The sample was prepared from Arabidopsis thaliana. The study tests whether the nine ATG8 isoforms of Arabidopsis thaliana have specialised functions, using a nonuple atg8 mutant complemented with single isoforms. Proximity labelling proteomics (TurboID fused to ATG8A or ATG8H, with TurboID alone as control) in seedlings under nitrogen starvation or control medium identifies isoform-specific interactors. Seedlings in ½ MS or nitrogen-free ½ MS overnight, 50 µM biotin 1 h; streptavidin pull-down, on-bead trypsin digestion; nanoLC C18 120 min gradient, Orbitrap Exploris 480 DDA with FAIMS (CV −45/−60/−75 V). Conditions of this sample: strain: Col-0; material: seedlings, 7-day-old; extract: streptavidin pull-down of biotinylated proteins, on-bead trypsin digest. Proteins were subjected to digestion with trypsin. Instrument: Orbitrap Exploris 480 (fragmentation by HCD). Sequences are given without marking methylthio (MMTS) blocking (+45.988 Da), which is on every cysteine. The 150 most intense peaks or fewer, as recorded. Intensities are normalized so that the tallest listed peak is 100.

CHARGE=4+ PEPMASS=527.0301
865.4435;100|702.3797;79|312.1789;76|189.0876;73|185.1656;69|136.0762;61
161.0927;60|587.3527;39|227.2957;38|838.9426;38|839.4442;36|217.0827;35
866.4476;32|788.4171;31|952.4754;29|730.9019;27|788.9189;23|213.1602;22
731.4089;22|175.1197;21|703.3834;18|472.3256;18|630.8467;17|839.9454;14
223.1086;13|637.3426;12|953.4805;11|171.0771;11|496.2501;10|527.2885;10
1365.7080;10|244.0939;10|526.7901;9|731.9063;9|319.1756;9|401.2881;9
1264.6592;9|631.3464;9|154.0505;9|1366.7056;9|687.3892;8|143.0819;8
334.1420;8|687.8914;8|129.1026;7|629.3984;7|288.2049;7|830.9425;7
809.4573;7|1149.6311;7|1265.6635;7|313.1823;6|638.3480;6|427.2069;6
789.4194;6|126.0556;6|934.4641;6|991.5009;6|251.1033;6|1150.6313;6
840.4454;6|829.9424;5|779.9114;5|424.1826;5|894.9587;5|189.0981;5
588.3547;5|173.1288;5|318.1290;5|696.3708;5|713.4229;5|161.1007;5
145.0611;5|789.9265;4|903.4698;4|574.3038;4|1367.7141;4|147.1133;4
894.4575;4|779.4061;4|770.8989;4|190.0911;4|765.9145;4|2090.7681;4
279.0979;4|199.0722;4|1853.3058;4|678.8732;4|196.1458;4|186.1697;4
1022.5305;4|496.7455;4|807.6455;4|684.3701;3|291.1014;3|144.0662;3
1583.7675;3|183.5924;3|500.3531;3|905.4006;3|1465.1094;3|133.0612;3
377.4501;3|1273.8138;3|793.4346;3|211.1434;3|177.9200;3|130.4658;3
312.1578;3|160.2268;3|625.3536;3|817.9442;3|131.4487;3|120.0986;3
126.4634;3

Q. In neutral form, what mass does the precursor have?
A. (m/z − 1.00728) × 4 = 2104.091 Da.

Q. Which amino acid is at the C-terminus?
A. R, that is, arginine.

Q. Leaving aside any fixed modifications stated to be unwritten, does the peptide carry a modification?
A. Yes, specifically deamidation on N6.

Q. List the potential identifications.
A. VLSETN[Deamidated]SLLRPQEPLDHR
Assignment confidence: firm

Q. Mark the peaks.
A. 175.1197 [y1 +R], 312.1789 [y2 +H], 427.2069 [y3 +D], 637.3426 [y5 +PL], 319.1756 [y5 2+], 991.5009 [y8 +PQE], 496.2501 [y8 2+], 574.3038 [y9 2+ +R], 630.8467 [y10 2+ +L], 687.3892 [y11 2+ +L], 730.9019 [y12 2+ +S], 788.4171 [y13 2+ +N[Deamidated]], 838.9426 [y14 2+ +T], 903.4698 [y15 2+ +E], 213.1602 [b2 +VL], 678.8732 [y11-NH3 2+], 779.4061 [y13-H2O 2+], 779.9114 [y13-NH3 2+], 829.9424 [y14-H2O 2+], 894.9587 [y15-NH3 2+], 185.1656 [a2], 318.1290 [int. SET], 186.1697 [a2 13C], 313.1823 [y2 13C], 631.3464 [y10 2+ 13C], 638.3480 [y5 13C], 687.8914 [y11 2+ 13C], 731.4089 [y12 2+ 13C], 731.9063 [y12 2+ 13C2], 788.9189 [y13 2+ 13C], 789.4194 [y13 2+ 13C2], 789.9265 [y13 2+ 13C3], 839.4442 [y14 2+ 13C], 839.9454 [y14 2+ 13C2], 840.4454 [y14 2+ 13C3]

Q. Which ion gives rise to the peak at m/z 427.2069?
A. The ion y3 gives the peak at m/z 427.2069; it corresponds to the last 3 residues (DHR), charge 1+.

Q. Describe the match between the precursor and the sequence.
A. The calculated m/z comes out at 527.0301, for an error of 0.0 ppm.